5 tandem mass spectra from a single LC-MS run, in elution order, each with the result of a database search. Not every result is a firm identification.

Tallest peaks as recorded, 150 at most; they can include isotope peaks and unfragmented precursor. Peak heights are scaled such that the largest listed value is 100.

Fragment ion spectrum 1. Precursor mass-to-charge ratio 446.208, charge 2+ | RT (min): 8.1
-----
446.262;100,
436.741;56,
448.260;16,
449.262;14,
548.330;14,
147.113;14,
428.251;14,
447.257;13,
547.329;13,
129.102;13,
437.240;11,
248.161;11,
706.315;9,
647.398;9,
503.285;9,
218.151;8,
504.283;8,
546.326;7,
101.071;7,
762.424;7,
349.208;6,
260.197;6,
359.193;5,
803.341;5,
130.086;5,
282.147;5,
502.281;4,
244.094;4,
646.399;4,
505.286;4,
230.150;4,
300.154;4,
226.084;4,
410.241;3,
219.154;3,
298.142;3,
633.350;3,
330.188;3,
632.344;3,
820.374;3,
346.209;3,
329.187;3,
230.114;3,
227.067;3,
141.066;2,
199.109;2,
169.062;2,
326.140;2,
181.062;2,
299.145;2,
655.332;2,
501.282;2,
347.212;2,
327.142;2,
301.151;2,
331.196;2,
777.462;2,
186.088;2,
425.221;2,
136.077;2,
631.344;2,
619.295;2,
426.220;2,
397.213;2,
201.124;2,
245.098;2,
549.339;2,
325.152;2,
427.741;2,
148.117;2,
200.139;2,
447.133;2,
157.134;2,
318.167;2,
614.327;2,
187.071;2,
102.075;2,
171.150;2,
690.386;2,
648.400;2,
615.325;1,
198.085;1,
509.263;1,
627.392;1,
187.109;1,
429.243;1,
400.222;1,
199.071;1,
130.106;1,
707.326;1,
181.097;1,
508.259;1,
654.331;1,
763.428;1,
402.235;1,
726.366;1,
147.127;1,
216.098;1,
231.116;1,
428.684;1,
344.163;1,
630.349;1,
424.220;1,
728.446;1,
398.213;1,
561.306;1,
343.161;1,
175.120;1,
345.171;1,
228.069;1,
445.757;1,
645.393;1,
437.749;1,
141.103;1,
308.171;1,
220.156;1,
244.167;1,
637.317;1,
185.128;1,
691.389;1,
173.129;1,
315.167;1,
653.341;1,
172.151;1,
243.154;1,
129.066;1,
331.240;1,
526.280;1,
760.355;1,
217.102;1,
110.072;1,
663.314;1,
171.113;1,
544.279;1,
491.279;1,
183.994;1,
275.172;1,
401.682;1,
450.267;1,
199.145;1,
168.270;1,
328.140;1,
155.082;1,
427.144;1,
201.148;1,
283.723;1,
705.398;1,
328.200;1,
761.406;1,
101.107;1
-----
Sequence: ANSDDELK
Confidence in the match: 80%
Annotation: 101.107 imm(K), 129.102 y1-H2O, 130.086 y1-NH3, 130.106 y1-H2O M+1, 147.113 y1, 148.117 y1 M+1, 169.062 b2-NH3, 186.088 b2, 260.197 y2, 401.682 y7-H2O++, 619.295 y5, 803.341 y7-NH3, 820.374 y7

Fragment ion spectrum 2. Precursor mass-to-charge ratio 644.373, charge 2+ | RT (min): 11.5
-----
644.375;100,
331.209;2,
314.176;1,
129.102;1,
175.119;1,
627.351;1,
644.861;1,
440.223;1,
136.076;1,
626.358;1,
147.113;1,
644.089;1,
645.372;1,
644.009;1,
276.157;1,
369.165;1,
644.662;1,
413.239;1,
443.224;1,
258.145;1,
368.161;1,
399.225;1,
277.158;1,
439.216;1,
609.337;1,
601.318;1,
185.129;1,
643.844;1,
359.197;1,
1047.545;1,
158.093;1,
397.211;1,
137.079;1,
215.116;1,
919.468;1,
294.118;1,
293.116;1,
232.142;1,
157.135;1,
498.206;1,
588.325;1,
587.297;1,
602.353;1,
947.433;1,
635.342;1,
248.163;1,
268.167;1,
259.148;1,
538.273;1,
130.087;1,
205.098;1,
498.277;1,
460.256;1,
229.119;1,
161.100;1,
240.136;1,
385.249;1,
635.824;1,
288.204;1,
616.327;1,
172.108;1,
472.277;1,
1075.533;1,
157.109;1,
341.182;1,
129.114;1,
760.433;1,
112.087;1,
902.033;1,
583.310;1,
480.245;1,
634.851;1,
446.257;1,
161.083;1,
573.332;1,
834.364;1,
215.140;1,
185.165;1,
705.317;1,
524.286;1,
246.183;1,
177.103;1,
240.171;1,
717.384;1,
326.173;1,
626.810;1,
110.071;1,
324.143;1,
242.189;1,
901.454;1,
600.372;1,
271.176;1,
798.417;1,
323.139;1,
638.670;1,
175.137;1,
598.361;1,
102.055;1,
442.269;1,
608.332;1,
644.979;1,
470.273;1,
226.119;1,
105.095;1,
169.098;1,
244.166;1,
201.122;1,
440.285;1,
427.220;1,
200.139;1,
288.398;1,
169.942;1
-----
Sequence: none found

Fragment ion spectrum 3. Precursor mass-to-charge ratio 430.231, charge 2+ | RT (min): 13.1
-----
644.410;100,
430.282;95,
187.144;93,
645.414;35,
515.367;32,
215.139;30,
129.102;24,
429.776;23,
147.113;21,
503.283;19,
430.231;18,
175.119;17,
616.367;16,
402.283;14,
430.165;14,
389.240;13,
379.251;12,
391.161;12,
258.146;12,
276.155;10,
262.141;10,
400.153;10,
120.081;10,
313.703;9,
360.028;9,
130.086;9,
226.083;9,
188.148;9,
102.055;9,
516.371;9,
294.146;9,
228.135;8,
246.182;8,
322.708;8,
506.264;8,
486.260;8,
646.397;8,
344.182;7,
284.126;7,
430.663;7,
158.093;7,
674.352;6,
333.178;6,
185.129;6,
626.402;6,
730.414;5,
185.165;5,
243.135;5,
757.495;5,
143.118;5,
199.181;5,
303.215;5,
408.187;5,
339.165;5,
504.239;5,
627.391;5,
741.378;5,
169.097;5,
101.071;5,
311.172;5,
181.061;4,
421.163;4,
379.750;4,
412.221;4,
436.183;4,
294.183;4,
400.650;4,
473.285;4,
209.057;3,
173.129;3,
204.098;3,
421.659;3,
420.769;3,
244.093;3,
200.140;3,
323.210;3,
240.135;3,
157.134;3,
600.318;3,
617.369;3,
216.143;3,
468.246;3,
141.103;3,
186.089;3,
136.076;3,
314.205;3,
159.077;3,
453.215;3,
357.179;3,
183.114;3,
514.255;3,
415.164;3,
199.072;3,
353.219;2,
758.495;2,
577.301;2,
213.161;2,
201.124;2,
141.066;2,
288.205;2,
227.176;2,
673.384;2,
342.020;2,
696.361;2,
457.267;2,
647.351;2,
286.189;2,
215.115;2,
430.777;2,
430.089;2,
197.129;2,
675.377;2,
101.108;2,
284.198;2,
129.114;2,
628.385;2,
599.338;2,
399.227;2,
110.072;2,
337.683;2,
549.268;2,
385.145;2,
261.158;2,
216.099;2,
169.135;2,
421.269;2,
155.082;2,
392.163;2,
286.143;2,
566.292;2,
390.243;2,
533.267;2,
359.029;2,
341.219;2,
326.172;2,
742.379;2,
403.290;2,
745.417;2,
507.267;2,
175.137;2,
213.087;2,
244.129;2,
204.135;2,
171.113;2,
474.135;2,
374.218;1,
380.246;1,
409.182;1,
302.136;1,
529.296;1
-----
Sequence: ENLNLEK
Confidence in the match: 95%
Bonds covered: 6 of 6 | Protein's organism: Methanococcus maripaludis
Annotation: 101.108 imm(K), 102.055 a1, 129.102 y1-H2O, 130.086 y1-NH3, 147.113 y1, 216.099 a2, 226.083 b2-H2O, 244.093 b2, 258.146 y2-H2O, 276.155 y2, 339.165 b3-H2O, 357.179 b3, 389.240 y3, 390.243 y3 M+1, 430.231 p++, 453.215 b4-H2O, 486.260 y4-NH3, 503.283 y4, 566.292 b5-H2O, 599.338 y5-NH3, 616.367 y5, 617.369 y5 M+1, 730.414 y6

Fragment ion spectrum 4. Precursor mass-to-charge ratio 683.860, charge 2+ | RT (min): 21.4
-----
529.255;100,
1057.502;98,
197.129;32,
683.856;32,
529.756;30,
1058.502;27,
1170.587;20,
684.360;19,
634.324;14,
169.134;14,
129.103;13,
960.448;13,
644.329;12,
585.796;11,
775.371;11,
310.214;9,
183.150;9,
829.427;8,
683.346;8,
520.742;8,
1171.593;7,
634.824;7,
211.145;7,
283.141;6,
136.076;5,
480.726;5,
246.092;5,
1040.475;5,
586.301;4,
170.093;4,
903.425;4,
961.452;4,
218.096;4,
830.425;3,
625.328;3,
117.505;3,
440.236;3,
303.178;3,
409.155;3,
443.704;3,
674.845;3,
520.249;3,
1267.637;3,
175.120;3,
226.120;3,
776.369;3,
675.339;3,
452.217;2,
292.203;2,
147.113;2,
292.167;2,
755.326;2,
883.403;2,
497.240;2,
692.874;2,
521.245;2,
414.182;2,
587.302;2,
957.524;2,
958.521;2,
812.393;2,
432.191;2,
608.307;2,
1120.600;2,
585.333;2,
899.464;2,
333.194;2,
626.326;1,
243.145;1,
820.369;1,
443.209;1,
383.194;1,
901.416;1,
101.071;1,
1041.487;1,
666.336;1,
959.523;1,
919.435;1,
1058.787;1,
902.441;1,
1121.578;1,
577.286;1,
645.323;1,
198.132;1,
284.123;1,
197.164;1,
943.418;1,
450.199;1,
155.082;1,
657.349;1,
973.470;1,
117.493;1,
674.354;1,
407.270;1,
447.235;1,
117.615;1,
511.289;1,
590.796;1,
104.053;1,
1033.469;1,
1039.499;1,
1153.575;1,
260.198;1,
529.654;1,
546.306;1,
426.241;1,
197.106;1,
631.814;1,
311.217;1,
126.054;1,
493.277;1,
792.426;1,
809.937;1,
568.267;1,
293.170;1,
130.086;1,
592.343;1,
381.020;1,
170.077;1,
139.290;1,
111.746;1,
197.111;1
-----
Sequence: no peptide assigned

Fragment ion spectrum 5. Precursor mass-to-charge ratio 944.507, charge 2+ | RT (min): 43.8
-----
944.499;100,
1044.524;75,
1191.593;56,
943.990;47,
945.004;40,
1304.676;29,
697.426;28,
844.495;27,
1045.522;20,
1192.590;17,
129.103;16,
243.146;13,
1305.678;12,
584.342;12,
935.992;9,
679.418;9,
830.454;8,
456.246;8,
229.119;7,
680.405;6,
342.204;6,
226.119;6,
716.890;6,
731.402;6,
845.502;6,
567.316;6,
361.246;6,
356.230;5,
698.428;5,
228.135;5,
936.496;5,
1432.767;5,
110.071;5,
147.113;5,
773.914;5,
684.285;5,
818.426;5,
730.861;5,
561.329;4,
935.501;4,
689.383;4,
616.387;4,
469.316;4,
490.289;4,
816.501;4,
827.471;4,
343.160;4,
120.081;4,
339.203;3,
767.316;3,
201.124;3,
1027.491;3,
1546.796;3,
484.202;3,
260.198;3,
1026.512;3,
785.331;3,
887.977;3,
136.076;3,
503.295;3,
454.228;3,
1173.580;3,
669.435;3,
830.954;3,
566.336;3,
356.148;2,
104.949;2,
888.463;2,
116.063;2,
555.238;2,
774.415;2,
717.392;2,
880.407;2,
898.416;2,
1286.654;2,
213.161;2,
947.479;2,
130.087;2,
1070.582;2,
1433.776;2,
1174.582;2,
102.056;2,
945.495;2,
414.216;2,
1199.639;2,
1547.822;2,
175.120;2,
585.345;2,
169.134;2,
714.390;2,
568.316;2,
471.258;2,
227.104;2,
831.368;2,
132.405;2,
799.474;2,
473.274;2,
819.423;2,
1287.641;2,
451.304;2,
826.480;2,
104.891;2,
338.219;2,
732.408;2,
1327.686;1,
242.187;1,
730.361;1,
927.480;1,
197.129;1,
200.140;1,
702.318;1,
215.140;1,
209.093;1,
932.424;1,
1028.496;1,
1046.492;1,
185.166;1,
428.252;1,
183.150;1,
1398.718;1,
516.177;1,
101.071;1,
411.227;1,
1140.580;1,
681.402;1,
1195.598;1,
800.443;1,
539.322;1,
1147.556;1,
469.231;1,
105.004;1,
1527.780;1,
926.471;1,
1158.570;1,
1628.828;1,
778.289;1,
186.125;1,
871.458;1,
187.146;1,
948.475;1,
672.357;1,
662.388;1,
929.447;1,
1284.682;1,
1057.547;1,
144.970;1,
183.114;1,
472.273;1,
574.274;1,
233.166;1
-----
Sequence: unassigned

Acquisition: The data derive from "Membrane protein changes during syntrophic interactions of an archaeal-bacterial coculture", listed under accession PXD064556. Species listed for the study: Nitratidesulfovibrio vulgaris str. Hildenborough and Methanococcus maripaludis S2. Sample details: treatment: monoculture; material: whole cells; medium: CCMA medium, anaerobic, 37 °C; time: stationary phase. Protein digestion was performed with trypsin. MS2 spectra: HCD, acquired on Orbitrap Exploris 480.